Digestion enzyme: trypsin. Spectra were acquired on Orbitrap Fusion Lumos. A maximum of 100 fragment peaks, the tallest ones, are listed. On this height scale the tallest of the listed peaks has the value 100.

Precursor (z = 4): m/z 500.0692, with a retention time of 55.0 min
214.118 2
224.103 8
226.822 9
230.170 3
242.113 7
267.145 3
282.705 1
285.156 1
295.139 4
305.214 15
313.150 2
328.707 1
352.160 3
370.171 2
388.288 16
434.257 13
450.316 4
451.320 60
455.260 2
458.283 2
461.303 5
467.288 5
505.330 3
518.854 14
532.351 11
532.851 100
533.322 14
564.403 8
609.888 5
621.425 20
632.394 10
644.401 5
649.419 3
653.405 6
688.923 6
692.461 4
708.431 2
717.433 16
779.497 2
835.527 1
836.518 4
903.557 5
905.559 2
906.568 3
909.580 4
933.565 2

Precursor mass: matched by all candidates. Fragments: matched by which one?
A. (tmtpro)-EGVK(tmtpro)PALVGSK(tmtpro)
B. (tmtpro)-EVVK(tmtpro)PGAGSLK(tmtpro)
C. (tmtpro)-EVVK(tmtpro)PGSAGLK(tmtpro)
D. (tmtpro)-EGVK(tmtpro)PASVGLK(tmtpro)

(tmtpro)-EVVK(tmtpro)PGSAGLK(tmtpro) (C).

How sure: firm, 99%
Peaks accounted for: 224.103 -> internal-PGS-18, 242.113 -> internal-PGS, 282.705 -> y2^2+, 305.214 -> cleaved tag, 313.150 -> internal-PGSA, 370.171 -> internal-PGSAG, 434.257 -> b1, 451.320 -> y1, 458.283 -> y7-18^2+, 467.288 -> y7^2+, 505.330 -> a2, 532.851 -> b4^2+, 533.322 -> b2, 564.403 -> y2, 609.888 -> b6^2+, 621.425 -> y3, 632.394 -> b3, 644.401 -> b7-18^2+, 653.405 -> b7^2+, 688.923 -> b8^2+, 692.461 -> y4, 708.431 -> b9-18^2+, 717.433 -> b9^2+, 779.497 -> y5, 836.518 -> y6, 933.565 -> y7